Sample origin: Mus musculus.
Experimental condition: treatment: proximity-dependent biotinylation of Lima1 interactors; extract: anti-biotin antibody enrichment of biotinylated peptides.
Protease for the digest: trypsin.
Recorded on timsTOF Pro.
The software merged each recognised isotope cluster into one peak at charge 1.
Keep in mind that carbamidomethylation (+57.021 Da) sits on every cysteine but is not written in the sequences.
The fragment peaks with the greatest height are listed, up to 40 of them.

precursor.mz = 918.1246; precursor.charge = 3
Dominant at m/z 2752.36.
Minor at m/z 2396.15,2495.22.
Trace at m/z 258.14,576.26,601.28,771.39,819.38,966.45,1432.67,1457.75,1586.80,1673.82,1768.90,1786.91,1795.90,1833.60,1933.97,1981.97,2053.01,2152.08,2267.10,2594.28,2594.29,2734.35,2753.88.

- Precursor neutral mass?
  2751.352 Da = 3 × (m/z − 1.00728).

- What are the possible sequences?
  1. SAVVEDVAWHLLHESLFGSVADDQK (prob. 0.99)

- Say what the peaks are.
  576.26 -> y5, 819.38 -> y8, 966.45 -> y9, 1432.67 -> y13, 1795.90 -> y16, 1981.97 -> y17, 2053.01 -> y18, 2152.08 -> y19, 2267.10 -> y20, 2396.15 -> y21, 2495.22 -> y22, 2594.29 -> y23, 258.14 -> b3, 601.28 -> b6, 771.39 -> b8, 1457.75 -> b13, 1586.80 -> b14, 1673.82 -> b15, 1786.91 -> b16, 1933.97 -> b17, 1768.90 -> b16-H2O, 2752.36 -> prec

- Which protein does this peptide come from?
  Histone-binding protein RBBP7 (Rbbp7, Q60973), residues 226 to 250.

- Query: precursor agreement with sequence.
  The calculated m/z comes out at 918.1241, for an error of +0.6 ppm.